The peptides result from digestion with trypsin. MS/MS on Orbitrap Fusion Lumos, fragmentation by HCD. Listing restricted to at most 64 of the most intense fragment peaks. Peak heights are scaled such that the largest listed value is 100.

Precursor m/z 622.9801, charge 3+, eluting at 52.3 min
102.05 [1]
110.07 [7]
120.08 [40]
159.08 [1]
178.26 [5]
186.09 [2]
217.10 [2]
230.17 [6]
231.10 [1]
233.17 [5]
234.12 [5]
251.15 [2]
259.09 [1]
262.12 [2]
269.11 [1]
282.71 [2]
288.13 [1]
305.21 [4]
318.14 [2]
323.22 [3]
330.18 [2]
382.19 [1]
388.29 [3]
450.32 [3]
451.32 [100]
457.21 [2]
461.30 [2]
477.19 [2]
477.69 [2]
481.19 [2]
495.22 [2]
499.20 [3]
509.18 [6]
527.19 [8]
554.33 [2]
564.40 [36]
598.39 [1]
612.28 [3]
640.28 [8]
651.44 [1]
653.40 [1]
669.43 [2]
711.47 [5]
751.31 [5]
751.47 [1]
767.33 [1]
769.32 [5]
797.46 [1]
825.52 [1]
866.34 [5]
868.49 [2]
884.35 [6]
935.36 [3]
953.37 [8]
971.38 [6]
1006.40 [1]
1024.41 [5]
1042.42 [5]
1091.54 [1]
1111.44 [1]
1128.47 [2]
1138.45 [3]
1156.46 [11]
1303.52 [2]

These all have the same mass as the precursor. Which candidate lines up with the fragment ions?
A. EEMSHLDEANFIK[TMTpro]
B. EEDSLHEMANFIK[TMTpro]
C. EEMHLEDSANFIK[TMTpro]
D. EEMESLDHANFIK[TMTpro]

C (EEMHLEDSANFIK[TMTpro]).

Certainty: high
Peak assignments: 102.05 a1, 110.07 immonium H, 120.08 immonium F, 159.08 internal SA, 186.09 internal AN, 231.10 a2, 234.12 internal NF-CO, 251.15 internal HL, 259.09 b2, 262.12 internal NF, 269.11 internal MH, 282.71 y2++, 305.21 intact tag, 382.19 internal MHL, 451.32 y1, 477.19 b8-H2O++, 477.69 b8-H2O++ isotope, 495.22 internal HLED, 499.20 a4, 509.18 b4-H2O, 527.19 b4, 564.40 y2, 612.28 a5, 640.28 b5, 711.47 y3, 751.31 b6-H2O, 769.32 b6, 825.52 y4, 866.34 b7-H2O, 884.35 b7, 953.37 b8-H2O, 971.38 b8, 1024.41 b9-H2O, 1042.42 b9, 1128.47 a10, 1138.45 b10-H2O, 1156.46 b10, 1303.52 b11